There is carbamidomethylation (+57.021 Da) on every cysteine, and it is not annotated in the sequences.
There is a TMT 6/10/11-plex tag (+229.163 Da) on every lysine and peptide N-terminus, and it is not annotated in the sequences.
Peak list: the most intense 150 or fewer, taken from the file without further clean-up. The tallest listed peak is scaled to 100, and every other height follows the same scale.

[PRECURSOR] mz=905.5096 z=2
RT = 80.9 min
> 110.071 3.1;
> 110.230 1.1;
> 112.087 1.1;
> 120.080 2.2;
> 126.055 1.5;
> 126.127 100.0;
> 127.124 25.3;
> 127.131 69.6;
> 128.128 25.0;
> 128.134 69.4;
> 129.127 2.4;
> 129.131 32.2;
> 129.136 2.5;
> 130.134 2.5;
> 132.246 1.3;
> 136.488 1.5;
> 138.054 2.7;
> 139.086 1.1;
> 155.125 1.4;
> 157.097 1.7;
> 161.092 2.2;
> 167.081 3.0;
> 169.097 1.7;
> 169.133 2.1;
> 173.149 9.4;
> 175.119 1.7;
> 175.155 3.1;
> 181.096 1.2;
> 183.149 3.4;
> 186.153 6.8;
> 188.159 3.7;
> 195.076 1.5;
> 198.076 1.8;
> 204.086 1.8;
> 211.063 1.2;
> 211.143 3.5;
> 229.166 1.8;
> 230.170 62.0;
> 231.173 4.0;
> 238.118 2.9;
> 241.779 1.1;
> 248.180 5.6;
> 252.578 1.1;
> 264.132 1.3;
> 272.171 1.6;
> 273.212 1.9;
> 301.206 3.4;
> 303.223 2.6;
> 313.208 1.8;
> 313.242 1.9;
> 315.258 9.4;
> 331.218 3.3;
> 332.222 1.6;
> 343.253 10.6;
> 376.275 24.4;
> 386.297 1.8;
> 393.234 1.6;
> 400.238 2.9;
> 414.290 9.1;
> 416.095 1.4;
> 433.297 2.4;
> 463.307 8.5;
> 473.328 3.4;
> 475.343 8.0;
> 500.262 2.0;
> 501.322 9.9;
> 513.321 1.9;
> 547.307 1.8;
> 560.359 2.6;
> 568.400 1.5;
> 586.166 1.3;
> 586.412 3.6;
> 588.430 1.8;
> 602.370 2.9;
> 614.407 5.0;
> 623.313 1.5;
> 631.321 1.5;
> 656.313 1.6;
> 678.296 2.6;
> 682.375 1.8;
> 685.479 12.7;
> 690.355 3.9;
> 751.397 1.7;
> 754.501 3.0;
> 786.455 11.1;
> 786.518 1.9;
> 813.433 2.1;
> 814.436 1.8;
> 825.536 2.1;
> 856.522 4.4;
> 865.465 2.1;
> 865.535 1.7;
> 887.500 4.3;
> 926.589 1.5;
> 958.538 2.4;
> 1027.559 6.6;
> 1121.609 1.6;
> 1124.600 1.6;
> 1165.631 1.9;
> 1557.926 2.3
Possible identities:
- LASLGDTAS[Phospho]PLVK: almost certain
Mods: phosphorylation on S9
Elemental formula: C72[13C]8H139N16[15N]2O26P
Monoisotopic mass: 1809.0055 Da
Precursor error: -0.4 ppm
Bond coverage: 11 of 12
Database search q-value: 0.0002
Protein's organism: Homo sapiens
Residues whose order the peaks leave open: G5-D6
Assigned peaks: 126.127 reporter ion, 127.124 reporter ion, 127.131 reporter ion, 128.128 reporter ion, 128.134 reporter ion, 129.127 reporter ion, 129.131 reporter ion, 129.136 reporter ion, 130.134 reporter ion, 230.170 tag ion, 231.173 tag ion M+1, 315.258 a1, 343.253 b1, 376.275 y1, 386.297 a2, 414.290 b2, 473.328 a3, 475.343 y2, 501.322 b3, 586.412 a4, 588.430 y3, 614.407 b4, 685.479 y4, 690.355 y11-NH3(2+), 754.501 y5-H3PO4, 786.455 b6, 825.536 y6-H3PO4, 856.522 precursor-H3PO4(2+), 887.500 b7, 926.589 y7-H3PO4, 958.538 b8, 1027.559 b9-H3PO4

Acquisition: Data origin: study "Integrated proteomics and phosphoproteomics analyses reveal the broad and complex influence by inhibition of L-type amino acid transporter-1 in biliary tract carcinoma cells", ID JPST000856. This sample is of Homo sapiens origin. Sample details: strain: HuCCT1; material: biliary tract cancer cells; extract: IMAC phosphopeptide enrichment. Enzyme: trypsin. Data were collected on Q Exactive.